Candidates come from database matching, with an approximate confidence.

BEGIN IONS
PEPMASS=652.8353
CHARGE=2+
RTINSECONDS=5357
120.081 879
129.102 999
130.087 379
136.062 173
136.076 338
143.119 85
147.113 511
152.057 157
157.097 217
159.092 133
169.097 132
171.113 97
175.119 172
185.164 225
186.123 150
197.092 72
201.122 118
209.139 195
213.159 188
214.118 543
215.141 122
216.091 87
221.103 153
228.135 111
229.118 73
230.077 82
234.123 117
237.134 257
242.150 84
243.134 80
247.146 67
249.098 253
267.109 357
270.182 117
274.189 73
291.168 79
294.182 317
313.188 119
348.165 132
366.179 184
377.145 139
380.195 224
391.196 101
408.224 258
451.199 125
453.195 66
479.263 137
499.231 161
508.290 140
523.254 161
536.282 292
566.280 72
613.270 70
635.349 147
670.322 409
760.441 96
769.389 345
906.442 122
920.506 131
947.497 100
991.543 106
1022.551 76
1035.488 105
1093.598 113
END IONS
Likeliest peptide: GVIEHVFDNFK
Probability correct: 0.99
Other contenders: none in contention
PTMs: none
Chemical formula: C61H89N15O17
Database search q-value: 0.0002
Neutral mass: 1303.656 Da
Matched peaks:
* 120.081 = F immonium
* 129.102 = a2
* 130.087 = y1-NH3
* 147.113 = y1
* 157.097 = b2
* 185.164 = internal VI-CO
* 209.139 = internal HV-CO
* 213.159 = internal VI
* 215.141 = internal IE-CO
* 230.077 = internal DN
* 237.134 = internal HV
* 243.134 = internal IE
* 247.146 = internal VF
* 249.098 = internal EH-H2O
* 267.109 = internal EH
* 270.182 = b3
* 294.182 = y2
* 348.165 = internal EHV-H2O
* 366.179 = internal EHV
* 377.145 = internal FDN
* 380.195 = internal IEH
* 391.196 = y3-NH3
* 408.224 = y3
* 479.263 = internal VIEH
* 499.231 = internal HVFD
* 508.290 = a5
* 523.254 = y4
* 536.282 = b5
* 566.280 = y9-NH3^2
* 635.349 = b6
* 670.322 = y5
* 769.389 = y6
* 906.442 = y7
* 1035.488 = y8

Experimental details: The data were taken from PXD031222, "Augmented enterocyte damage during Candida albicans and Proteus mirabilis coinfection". Species listed for the study: Candida albicans and Proteus mirabilis HI4320. Recorded for this sample: strain: HI4320; medium: KBM cell culture medium; treatment: none (unconditioned medium); time: 5 h. Proteins were cut into peptides with trypsin. Mass spectrometer: Q Exactive HF.